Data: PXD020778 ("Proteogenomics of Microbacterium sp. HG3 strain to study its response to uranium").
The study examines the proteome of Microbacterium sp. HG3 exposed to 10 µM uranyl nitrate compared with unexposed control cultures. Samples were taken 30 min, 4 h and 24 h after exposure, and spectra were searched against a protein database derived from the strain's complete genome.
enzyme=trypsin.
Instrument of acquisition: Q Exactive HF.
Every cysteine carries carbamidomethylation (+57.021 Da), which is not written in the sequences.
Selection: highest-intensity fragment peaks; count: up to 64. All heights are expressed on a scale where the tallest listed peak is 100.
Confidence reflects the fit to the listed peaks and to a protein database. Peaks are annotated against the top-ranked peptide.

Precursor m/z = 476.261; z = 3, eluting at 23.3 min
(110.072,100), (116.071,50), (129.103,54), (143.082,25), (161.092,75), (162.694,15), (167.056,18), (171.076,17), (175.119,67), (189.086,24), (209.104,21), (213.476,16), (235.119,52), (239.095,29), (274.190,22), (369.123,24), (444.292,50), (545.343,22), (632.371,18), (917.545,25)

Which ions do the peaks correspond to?
m/z 110.072: imm H
m/z 161.092: a2
m/z 175.119: y1
m/z 235.119: internal PH
m/z 444.292: y4
m/z 917.545: y9
m/z 189.086: b2
m/z 545.343: y5
m/z 274.190: y2
m/z 209.104: internal HA
m/z 632.371: y6
m/z 171.076: b2-H2O

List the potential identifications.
{"TSSPHATLSTGIVR": "very high, 99%"}

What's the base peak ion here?
The ion imm H gives the peak at m/z 110.072; it corresponds to the immonium ion of histidine.

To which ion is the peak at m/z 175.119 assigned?
m/z 175.119 is labelled y1, which refers to the last residue (R), charge 1+.

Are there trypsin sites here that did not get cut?
There are none.